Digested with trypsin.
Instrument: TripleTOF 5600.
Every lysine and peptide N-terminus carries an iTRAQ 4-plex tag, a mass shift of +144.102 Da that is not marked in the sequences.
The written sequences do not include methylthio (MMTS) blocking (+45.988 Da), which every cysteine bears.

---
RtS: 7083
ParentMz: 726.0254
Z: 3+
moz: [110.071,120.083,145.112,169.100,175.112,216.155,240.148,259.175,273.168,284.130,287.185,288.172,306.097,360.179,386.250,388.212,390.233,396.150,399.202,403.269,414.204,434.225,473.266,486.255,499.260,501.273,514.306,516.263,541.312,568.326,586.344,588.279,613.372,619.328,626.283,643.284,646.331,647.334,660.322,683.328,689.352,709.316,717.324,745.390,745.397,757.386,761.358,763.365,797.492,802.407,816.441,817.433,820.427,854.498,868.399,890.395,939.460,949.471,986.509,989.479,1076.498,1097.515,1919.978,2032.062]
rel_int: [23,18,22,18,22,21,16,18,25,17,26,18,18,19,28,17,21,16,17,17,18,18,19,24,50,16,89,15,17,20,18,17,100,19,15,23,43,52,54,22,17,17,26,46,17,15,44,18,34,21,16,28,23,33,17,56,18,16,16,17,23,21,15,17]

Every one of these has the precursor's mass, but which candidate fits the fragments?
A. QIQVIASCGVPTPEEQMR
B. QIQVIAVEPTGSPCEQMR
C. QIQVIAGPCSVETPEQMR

Answer: C

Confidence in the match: firm
Fragment ions:
434.225 → y3
660.322 → y5
761.358 → y6
890.395 → y7
989.479 → y8
1076.498 → y9
273.168 → b1
386.250 → b2
514.306 → b3
613.372 → b4
797.492 → b6
643.284 → y5-NH3